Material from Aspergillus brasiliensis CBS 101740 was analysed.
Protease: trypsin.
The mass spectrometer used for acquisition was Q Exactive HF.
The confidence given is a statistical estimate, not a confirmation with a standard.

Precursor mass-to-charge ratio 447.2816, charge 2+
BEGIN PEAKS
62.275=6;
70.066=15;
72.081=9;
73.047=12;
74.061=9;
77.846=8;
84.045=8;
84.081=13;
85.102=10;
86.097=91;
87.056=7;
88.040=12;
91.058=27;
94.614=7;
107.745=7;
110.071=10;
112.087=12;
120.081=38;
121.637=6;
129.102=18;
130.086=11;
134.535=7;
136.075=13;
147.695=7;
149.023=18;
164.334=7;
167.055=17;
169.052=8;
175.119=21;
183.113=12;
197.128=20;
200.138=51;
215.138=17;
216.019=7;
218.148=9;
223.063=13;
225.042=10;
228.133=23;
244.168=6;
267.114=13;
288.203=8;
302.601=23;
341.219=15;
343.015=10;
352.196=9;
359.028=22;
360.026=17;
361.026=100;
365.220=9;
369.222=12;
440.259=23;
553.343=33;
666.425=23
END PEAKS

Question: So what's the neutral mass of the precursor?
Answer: It is 892.549 Da, since (m/z − 1.00728) × 2 gives that value.

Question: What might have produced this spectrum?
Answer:
1. NLLLAPPR (near certain, 99%)

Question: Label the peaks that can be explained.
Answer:
175.119	y1
369.222	y3
440.259	y4
553.343	y5
666.425	y6
228.133	b2
341.219	b3
352.196	y3-NH3
87.056	a1
200.138	a2
70.066	immonium P
86.097	immonium L/I
112.087	immonium R-NH3

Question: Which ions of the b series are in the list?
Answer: b2 and b3.

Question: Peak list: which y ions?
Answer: y1, y3, y4, y5 and y6.

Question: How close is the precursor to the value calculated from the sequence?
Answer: A theoretical m/z of 447.2820 puts the error at -0.9 ppm.